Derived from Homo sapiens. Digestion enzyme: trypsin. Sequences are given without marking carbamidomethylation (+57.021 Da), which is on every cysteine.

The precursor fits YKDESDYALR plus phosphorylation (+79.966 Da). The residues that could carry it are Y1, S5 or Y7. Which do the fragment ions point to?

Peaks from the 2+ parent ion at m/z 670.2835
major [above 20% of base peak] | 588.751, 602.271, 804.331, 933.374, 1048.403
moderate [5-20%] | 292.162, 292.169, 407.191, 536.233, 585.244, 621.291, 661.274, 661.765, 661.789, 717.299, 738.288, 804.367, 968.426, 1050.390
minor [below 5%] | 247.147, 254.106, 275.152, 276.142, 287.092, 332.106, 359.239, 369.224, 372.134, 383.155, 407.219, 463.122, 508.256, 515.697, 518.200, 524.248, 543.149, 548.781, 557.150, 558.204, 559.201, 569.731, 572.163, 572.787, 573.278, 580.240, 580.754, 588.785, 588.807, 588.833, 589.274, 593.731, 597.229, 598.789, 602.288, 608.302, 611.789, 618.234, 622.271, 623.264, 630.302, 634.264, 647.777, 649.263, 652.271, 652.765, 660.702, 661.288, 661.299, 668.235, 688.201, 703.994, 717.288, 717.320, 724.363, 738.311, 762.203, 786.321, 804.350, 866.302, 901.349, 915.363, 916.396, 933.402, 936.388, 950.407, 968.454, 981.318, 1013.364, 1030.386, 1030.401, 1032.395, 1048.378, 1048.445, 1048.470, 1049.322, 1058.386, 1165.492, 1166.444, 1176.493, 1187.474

The answer is Y7, corresponding to YKDESDY(+79.97)ALR. The assignment to Y7 agrees with y4 at 602.271, y5 at 717.299 and b6 at 738.288, while the assignment to S5 does not. Ion evidence (y9++ at 588.751, y6 at 804.331 and y8 at 1048.403) fits Y7, not Y1.

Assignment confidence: 0.99
Peak identities:
| m/z | ion |
|---|---|
| 292.169 | b2 |
| 359.239 | y3 |
| 407.191 | b3 |
| 515.697 | y8-H2O++ |
| 536.233 | b4 |
| 580.240 | y9-NH3++ |
| 585.244 | y4-NH3 |
| 588.751 | y9++ |
| 602.271 | y4 |
| 621.291 | prec-H3PO4++ |
| 623.264 | b5 |
| 661.274 | prec-H2O++ |
| 661.765 | prec-NH3++ |
| 717.299 | y5 |
| 738.288 | b6 |
| 786.321 | y6-H2O |
| 804.331 | y6 |
| 915.363 | y7-H2O |
| 933.374 | y7 |
| 981.318 | b7 |
| 1030.386 | y8-H2O |
| 1048.403 | y8 |
| 1176.493 | y9 |